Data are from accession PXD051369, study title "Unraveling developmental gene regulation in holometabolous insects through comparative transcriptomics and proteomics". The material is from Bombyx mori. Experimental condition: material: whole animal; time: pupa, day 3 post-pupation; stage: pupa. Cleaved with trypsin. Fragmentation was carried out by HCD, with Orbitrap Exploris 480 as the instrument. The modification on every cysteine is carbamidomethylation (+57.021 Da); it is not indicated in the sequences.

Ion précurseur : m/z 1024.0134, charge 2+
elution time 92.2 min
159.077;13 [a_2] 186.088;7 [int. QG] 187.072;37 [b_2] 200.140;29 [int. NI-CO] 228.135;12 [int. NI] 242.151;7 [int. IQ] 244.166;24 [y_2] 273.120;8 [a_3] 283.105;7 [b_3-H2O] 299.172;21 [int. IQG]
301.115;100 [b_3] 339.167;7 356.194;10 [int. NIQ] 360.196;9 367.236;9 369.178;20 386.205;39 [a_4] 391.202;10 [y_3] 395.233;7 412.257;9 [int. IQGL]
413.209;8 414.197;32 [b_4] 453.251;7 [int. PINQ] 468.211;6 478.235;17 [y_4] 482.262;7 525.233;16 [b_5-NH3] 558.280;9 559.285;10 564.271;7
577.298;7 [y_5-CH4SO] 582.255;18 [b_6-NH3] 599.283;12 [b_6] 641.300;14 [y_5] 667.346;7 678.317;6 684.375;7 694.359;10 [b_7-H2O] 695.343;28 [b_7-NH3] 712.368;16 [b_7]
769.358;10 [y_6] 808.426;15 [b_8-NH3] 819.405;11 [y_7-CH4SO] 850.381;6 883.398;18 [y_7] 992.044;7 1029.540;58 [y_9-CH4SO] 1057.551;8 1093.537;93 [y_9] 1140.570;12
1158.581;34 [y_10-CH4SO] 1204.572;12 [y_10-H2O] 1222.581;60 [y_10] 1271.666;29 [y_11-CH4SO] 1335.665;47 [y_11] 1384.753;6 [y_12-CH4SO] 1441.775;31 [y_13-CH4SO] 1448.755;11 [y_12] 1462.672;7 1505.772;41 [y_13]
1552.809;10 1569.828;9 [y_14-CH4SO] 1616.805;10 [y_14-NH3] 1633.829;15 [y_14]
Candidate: GENIQGLIEPINQYSM[Oxidation]PK
Posterior probability: 99%
Could also be: nothing close
Modifications: oxidation on M16
Intensity explained: 86%
Bonds covered: 14 of 17